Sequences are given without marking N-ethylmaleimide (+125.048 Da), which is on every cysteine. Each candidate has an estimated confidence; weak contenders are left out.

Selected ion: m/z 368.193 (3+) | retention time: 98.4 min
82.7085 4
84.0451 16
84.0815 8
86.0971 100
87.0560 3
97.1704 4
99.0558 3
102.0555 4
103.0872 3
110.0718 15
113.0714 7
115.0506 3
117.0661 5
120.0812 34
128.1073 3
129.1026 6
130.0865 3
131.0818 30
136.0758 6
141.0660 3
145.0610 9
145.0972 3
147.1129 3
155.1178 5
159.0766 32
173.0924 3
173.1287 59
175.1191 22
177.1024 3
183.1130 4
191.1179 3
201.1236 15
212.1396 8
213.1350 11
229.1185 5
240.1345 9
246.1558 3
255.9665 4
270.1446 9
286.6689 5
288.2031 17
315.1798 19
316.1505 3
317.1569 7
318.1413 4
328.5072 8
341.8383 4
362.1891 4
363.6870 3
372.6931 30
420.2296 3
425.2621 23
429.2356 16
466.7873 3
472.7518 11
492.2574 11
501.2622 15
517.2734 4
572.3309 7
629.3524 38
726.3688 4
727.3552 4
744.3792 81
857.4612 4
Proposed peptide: TGSIDGFHLR
Assignment confidence: almost certain
Bond coverage: 9 of 9; Source protein: Calpain-B (CalpB, Q9VT65); Taxon: Drosophila melanogaster; Neutral mass: 1101.557 Da; Residues whose order the peaks leave open: none
Peak labels: 86.0971 (Imm-L/I), 110.0718 (Imm-H), 117.0661 (internal-GS-28), 120.0812 (Imm-F), 131.0818 (a2), 141.0660 (b2-18), 145.0610 (internal-GS), 159.0766 (b2), 173.1287 (internal-SI-28), 175.1191 (y1), 183.1130 (internal-SI-18), 201.1236 (internal-SI), 213.1350 (y3^2), 229.1185 (internal-ID), 286.6689 (y4^2), 288.2031 (y2), 315.1798 (y5^2), 316.1505 (internal-SID), 362.1891 (p-18^3), 363.6870 (y6-18^2), 372.6931 (y6^2), 420.2296 (y7-18^2), 425.2621 (y3), 429.2356 (y7^2), 472.7518 (y8^2), 492.2574 (y9-18^2), 501.2622 (y9^2), 572.3309 (y4), 629.3524 (y5), 726.3688 (y6-18), 727.3552 (y6-17), 744.3792 (y6), 857.4612 (y7)

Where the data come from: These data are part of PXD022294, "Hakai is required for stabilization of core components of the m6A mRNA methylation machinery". The sample under study is from Drosophila melanogaster. Sample conditions: strain: S2R+; material: cells; genotype: control knockdown (lacZ dsRNA). The enzyme used for digestion was trypsin. MS instrument: Q Exactive Plus | fragmentation: HCD.